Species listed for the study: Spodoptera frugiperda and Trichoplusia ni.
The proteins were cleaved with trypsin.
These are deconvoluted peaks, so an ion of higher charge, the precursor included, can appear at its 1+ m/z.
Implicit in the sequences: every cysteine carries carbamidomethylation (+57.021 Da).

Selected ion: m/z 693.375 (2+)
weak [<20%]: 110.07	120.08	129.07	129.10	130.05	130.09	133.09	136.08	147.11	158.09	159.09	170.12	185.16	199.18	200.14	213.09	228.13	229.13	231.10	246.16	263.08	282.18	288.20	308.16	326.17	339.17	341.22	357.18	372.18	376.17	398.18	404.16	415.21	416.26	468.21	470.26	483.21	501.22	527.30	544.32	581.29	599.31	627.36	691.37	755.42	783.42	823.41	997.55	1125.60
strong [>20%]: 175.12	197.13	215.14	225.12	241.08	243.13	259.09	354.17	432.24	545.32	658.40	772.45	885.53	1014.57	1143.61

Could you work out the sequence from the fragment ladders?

The precursor m/z of 693.375 at charge 2+ translates to a neutral mass of 1384.735 Da.

Starting from water plus a proton (19.018), the y series reads from the C-terminus:
y1 175.12: +156.10 = R
y2 246.16: +71.04 = A
y3 432.24: +186.08 = W
y4 545.32: +113.08 = L/I
y5 658.40: +113.08 = L/I
y6 772.45: +114.05 = N
y7 885.53: +113.08 = L/I
y8 1014.57: +129.04 = E
y9 1143.61: +129.04 = E
Spacing between the final y ion and MH+: 242.13 = a gap that could be E + L/I, or K + N

b ladder from the N-terminus, baseline proton = 1.007:
b2 243.13: +242.12 = a gap that could be E + L/I, or K + N
b3 372.18: +129.05 = E
b4 501.22: +129.04 = E

What the steps support is <242.12>EELNLLWAR; they leave the rest open. L = Leu or Ile.

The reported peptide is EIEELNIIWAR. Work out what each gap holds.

242.12 = EI (calculated 242.127)
Calculated mass 1384.735 Da; observed 1384.735 Da.

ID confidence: near certain, 99%
Matched peaks: 158.09 [y(1)-NH3] | 159.09 [imm W] | 175.12 [y(1)] | 200.14 [int. LN-CO] | 215.14 [a(2)] | 225.12 [b(2)-H2O] | 228.13 [int. LN] | 229.13 [y(2)-NH3] | 231.10 [int. EE-CO] | 241.08 [int. EE-H2O] | 243.13 [b(2)] | 246.16 [y(2)] | 259.09 [int. EE] | 339.17 [int. ELN-H2O] | 341.22 [int. LNI] | 354.17 [b(3)-H2O] | 357.18 [int. ELN] | 372.18 [b(3)] | 415.21 [y(3)-NH3] | 432.24 [y(3)] | 470.26 [int. ELNI] | 483.21 [b(4)-H2O] | 501.22 [b(4)] | 527.30 [int. NIIW] | 545.32 [y(4)] | 658.40 [y(5)] | 755.42 [y(6)-NH3] | 772.45 [y(6)] | 823.41 [b(7)-H2O] | 885.53 [y(7)] | 997.55 [y(8)-NH3] | 1014.57 [y(8)] | 1125.60 [y(9)-H2O] | 1143.61 [y(9)]